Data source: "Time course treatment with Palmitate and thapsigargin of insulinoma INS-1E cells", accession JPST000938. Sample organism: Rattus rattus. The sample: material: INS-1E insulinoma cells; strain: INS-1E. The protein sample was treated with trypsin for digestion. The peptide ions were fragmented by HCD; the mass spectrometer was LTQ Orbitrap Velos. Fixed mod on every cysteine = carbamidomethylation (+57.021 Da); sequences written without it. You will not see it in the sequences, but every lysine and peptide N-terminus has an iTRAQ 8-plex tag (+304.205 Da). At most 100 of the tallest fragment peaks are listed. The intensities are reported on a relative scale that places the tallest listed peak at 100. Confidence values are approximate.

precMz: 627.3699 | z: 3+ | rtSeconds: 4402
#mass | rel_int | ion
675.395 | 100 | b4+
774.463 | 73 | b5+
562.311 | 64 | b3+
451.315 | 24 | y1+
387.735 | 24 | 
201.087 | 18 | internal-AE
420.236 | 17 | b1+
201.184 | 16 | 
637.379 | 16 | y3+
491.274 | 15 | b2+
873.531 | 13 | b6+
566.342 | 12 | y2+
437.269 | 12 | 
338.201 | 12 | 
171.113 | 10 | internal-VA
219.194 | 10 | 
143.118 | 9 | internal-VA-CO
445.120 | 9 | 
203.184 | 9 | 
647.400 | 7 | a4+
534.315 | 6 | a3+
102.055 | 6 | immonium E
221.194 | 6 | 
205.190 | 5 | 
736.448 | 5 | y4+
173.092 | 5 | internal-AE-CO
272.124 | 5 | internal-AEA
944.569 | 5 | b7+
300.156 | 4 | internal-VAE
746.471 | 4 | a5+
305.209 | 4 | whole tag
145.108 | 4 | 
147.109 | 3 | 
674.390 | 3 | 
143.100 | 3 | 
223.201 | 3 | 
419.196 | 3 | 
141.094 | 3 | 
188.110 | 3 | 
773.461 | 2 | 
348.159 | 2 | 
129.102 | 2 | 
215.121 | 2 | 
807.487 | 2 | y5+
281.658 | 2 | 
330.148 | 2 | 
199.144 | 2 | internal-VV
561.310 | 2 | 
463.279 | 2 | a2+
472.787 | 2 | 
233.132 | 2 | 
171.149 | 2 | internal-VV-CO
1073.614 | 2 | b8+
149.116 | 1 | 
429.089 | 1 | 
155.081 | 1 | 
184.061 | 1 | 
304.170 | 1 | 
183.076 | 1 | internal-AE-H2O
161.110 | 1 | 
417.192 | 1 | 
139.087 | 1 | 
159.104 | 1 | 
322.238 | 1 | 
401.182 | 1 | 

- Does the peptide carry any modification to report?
  None.

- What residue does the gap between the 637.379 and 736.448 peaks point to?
  They sit 99.069 apart, and that matches valine (V) (residue mass 99.068).

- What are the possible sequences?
  DAALVVAEAVADK, 99%

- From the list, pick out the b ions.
  b1, b2, b3, b4, b5, b6, b7 and b8.

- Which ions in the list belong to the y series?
  y1, y2, y3, y4 and y5.